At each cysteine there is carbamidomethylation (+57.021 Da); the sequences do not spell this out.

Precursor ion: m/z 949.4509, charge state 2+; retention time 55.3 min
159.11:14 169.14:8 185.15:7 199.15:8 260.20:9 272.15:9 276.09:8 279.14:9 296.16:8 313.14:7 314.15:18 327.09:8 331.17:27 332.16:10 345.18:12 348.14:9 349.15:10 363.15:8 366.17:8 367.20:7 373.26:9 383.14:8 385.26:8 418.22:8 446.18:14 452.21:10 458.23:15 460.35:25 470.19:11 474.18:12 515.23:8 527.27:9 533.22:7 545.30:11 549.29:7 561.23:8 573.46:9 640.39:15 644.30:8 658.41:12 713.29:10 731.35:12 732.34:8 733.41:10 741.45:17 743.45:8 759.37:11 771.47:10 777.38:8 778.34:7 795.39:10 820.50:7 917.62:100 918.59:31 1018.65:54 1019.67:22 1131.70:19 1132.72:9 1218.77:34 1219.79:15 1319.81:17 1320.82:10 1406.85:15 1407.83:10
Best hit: ESDCSTSLTPSCLSLLK, probability 99%
Matched intensity: 53%
Protein: RNA pseudouridylate synthase protein, putative (Tb09.160.5220, Q38EM9)
Position in protein: 744-760
Precursor neutral mass: 1896.887 Da
Order not fixed by the main ion series: E1-D3, L16-K17
Ion assignments:
- 199.15: b2-H2O
- 260.20: y2
- 314.15: b3-H2O
- 332.16: b3
- 373.26: y3
- 460.35: y4
- 474.18: b4-H2O
- 561.23: b5-H2O
- 573.46: y5
- 733.41: y6
- 820.50: y7
- 917.62: y8
- 918.59: y8 M+1
- 1018.65: y9
- 1019.67: y9 M+1
- 1131.70: y10
- 1132.72: y10 M+1
- 1218.77: y11
- 1219.79: y11 M+1
- 1319.81: y12
- 1320.82: y12 M+1
- 1406.85: y13
- 1407.83: y13 M+1

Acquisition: Organism: Trypanosoma brucei. Protease for the digest: trypsin. MS/MS on Orbitrap Fusion Lumos, fragmentation by HCD. Fragment masses are of low resolution, good to about 0.5 m/z.